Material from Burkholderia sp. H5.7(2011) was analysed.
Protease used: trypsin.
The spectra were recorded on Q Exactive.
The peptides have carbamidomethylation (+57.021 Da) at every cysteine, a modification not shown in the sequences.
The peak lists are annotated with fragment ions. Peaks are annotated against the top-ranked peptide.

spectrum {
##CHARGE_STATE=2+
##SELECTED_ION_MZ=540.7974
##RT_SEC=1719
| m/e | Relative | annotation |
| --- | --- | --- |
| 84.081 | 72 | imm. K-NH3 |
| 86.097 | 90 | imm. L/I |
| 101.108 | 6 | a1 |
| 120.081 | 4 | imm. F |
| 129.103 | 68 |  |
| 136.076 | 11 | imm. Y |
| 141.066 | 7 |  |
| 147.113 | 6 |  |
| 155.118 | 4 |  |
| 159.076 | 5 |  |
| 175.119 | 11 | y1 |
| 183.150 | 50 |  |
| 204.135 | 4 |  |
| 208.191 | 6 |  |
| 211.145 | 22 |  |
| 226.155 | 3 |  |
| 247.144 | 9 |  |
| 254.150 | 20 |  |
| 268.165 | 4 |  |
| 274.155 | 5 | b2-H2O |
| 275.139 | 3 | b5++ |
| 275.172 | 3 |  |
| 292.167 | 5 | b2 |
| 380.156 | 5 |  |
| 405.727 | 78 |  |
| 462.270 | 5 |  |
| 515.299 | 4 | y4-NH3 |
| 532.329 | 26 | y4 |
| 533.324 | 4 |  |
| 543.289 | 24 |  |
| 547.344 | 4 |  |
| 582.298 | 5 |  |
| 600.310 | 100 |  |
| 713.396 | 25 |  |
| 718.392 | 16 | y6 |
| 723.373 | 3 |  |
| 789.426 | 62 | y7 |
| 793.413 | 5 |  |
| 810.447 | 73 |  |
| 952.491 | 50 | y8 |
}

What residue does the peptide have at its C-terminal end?
Arginine, written R.

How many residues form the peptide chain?
9 amino acid residues.

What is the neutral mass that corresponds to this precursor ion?
Neutral mass: 1079.580 Da; formula: (m/z − 1.00728) × 2.

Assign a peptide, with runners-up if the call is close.
KYAGEPFLR (prob. 99%)

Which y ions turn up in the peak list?
y1, y4, y6, y7 and y8.

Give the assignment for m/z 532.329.
m/z 532.329 is labelled y4, which refers to the last 4 residues (PFLR), charge 1+.

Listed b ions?
b2 and b5.

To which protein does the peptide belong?
Fructose-1,6-bisphosphate aldolase (fba, A0AA88Z7X9, Burkholderia cepacia), residues 55 to 63; number of other genes with the same peptide: 8.